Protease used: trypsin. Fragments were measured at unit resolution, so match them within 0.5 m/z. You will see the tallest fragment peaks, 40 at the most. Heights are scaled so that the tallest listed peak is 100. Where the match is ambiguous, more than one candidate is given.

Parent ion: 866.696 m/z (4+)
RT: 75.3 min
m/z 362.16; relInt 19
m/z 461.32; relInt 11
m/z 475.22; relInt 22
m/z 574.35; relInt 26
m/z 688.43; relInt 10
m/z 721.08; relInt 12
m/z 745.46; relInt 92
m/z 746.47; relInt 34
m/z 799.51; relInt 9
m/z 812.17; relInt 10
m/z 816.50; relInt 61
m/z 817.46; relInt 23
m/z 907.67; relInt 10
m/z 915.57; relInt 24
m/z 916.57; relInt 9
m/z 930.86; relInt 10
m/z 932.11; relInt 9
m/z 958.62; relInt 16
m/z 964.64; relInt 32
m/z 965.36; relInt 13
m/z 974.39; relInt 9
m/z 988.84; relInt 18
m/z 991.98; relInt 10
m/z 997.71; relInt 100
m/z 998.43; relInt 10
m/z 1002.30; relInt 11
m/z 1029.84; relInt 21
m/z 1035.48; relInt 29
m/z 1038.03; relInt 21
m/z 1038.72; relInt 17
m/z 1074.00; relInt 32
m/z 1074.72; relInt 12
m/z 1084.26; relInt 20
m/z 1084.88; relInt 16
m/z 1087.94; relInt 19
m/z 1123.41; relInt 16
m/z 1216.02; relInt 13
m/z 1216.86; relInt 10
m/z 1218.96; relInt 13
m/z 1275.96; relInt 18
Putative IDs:
  DVFIVGADITEFVDNFKLPDAELVAGNLEANK (90%)
Mods: none; Monoisotopic mass: 3462.7559 Da; Matched intensity: 48%; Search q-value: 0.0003; Neutral mass: 3462.755 Da; Order not shown by the fragments: D1-V2, G6-V13, D14-L18, P19-E22, N27-L28, E29-K32
Peak annotations: 362.16 b3; 461.32 y4; 475.22 b4; 574.35 y5 or b5; 688.43 y6; 721.08 y14 2+; 745.46 y7; 746.47 y7 M+1; 799.51 b8-H2O or y8-NH3; 816.50 y8; 915.57 y9; 916.57 y9 M+1; 964.64 y27 3+; 1029.84 y19 2+; 1084.26 y30 3+; 1218.96 b22 2+